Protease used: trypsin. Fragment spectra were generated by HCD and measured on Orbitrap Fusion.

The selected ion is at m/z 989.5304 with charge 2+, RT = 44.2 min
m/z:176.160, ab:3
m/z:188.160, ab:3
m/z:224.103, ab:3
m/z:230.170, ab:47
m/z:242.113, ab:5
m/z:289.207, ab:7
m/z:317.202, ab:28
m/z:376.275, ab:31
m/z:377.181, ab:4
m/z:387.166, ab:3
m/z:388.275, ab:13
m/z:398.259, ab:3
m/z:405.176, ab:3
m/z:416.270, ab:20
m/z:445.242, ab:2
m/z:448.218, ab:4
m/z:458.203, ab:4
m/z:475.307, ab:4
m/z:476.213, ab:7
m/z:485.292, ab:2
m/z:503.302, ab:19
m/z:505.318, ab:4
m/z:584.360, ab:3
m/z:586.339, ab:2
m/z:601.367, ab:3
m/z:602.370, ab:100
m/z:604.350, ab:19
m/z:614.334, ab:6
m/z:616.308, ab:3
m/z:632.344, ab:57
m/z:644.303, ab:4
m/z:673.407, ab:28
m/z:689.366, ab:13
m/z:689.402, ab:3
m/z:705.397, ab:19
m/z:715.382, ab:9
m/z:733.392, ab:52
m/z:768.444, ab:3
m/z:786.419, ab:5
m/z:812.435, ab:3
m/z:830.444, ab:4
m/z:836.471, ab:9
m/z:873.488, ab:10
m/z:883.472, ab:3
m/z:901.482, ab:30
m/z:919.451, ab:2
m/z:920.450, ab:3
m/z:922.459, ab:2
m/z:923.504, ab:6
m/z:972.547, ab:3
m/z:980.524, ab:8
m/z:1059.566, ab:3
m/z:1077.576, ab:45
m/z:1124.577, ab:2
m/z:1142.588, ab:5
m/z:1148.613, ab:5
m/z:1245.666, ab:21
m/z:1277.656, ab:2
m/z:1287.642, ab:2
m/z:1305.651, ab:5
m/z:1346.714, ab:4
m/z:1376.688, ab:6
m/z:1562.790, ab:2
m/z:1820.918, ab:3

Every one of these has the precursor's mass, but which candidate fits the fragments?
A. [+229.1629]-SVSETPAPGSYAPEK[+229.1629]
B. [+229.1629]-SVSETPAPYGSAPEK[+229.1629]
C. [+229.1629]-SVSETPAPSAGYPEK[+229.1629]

Answer A: [+229.1629]-SVSETPAPGSYAPEK[+229.1629].

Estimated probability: 99%
Fragment assignments: 376.275 [y1], 505.318 [y2], 602.370 [y3], 673.407 [y4], 836.471 [y5], 923.504 [y6], 980.524 [y7], 1077.576 [y8], 1148.613 [y9], 1245.666 [y10], 1346.714 [y11], 1562.790 [y13], 317.202 [b1], 416.270 [b2], 503.302 [b3], 632.344 [b4], 733.392 [b5], 830.444 [b6], 901.482 [b7], 1142.588 [b10], 1305.651 [b11], 1376.688 [b12], 584.360 [y3-H2O], 1059.566 [y8-H2O], 398.259 [b2-H2O], 485.292 [b3-H2O], 614.334 [b4-H2O], 715.382 [b5-H2O], 812.435 [b6-H2O], 883.472 [b7-H2O], 1124.577 [b10-H2O], 1287.642 [b11-H2O], 289.207 [a1], 388.275 [a2], 475.307 [a3], 604.350 [a4], 705.397 [a5], 873.488 [a7], 1277.656 [a11], 224.103 [int(PGS-H2O)], 242.113 [int(PGS)], 405.176 [int(PGSY)], 476.213 [int(PGSYA)], 230.170 [cleaved tag]